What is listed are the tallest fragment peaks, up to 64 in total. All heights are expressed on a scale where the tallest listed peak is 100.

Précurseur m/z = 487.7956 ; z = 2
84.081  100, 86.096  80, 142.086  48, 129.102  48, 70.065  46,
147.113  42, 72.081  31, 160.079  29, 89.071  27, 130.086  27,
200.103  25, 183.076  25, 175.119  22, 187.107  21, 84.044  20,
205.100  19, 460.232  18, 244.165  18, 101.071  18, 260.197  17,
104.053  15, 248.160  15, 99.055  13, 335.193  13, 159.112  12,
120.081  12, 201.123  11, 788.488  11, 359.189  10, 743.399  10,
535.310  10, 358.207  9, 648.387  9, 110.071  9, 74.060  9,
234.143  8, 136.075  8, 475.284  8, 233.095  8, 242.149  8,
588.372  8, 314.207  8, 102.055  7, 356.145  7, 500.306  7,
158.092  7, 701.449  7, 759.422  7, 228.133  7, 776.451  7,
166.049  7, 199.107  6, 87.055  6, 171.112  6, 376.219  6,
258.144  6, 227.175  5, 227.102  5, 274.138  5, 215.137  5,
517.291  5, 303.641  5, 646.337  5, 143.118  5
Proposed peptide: K[Carboxymethyl]SLLVQTK [0.75]
Precursor neutral mass: 973.577 Da
Peak assignments:
- y1, 147.113
- y2, 248.160
- y3, 376.219
- y4, 475.284
- y5, 588.372
- y6, 701.449
- y7, 788.488
- b2, 274.138
- b4, 500.306
- y1-H2O, 129.102
- y1-NH3, 130.086
- y3-H2O, 358.207
- y3-NH3, 359.189
- a1, 159.112
- internal-SLL, 314.207
- Imm-V, 72.081
- Imm-T, 74.060
- Imm-Q-NH3, 84.044
- Imm-K-NH3, 84.081
- Imm-L/I, 86.096
- Imm-Q, 101.071

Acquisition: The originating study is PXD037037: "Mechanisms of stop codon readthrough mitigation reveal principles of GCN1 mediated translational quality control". Species listed for the study: Caenorhabditis elegans and Homo sapiens. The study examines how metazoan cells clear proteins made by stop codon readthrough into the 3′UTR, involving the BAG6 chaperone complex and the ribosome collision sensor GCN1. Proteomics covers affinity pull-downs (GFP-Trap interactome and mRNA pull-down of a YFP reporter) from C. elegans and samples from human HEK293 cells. The protein sample was treated with trypsin for digestion. For these measurements the instrument was Q Exactive HF and fragmentation was done by HCD.